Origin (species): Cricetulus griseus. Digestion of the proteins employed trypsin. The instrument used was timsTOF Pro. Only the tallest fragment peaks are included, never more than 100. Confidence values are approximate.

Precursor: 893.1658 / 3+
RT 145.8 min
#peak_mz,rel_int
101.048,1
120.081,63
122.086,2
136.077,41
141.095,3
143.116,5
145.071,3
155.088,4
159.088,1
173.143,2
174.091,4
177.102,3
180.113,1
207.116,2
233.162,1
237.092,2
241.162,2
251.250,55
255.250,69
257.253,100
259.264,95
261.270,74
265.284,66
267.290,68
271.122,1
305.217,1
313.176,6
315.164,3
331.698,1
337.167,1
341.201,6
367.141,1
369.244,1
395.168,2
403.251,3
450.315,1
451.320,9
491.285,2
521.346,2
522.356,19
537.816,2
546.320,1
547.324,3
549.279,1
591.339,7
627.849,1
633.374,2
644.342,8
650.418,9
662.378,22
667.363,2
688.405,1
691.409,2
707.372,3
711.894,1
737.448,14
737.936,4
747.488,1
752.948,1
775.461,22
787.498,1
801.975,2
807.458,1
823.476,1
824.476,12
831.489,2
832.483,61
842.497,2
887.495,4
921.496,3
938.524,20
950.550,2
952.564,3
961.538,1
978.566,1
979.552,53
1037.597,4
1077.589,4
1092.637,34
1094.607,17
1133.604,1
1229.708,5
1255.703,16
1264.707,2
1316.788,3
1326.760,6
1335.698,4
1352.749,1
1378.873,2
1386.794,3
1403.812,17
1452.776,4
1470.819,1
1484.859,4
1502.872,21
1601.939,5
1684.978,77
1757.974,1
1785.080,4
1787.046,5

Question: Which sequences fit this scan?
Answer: (+304.21)-GQTALGFLYASGLGVNSSQAK(+304.21) (0.99)

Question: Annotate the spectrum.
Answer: F immonium at 120.081, Y immonium at 136.077, internal SGLG at 315.164, y1 at 451.320, y2 at 522.356, b3 at 591.339, y3 at 650.418, b4 at 662.378, y11-H2O 2+ at 667.363, y12 2+ at 711.894, y4 at 737.448, b5 at 775.461, y5-NH3 at 807.458, y5 at 824.476, b6 at 832.483, precursor-NH3 3+ at 887.495, y6-NH3 at 921.496, y6 at 938.524, b7-H2O at 961.538, b7 at 979.552, y7 at 1037.597, y8-NH3 at 1077.589, b8 at 1092.637, y8 at 1094.607, b9 at 1255.703, y10 at 1264.707, b10 at 1326.760, b12-H2O at 1452.776